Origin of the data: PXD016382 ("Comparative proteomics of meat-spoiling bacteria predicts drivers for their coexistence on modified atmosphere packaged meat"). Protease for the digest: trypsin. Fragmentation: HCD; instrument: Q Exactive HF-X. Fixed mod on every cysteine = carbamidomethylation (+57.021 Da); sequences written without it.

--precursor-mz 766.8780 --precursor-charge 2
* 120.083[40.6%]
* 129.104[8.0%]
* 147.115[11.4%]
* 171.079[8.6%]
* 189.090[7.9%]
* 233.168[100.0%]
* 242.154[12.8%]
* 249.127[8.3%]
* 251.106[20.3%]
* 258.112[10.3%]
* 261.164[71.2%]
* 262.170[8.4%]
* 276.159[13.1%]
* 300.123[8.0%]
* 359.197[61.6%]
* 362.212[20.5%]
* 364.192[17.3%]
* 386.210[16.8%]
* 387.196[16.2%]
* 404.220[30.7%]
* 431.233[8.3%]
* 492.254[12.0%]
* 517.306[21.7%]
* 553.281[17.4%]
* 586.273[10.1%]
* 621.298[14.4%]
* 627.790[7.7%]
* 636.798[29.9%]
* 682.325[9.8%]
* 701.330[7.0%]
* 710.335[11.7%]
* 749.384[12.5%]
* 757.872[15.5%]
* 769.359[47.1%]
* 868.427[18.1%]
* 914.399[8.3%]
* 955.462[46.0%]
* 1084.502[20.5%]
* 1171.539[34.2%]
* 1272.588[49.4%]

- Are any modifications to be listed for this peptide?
  No, there is none to report.

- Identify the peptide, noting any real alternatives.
  LFTSESVSEGHPDK
Posterior probability: 99%

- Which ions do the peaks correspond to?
  F immonium 120.08, y1-H2O 129.10, y1 147.12, internal TS-H2O 171.08, internal TS 189.09, a2 233.17, internal FT 249.13, b2 261.16, y3 359.20, b3 362.21, b4-H2O 431.23, y5 553.28, y11²⁺ 586.27, y12-H2O²⁺ 627.79, y12²⁺ 636.80, y6 682.33, y13-H2O²⁺ 701.33, y13²⁺ 710.34, precursor-H2O²⁺ 757.87, y7 769.36, y8 868.43, y9 955.46, y10 1084.50, y11 1171.54, y12 1272.59

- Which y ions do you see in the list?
  y1, y3, y5, y6, y7, y8, y9, y10, y11, y12 and y13.

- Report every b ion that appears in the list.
  b2 and b3.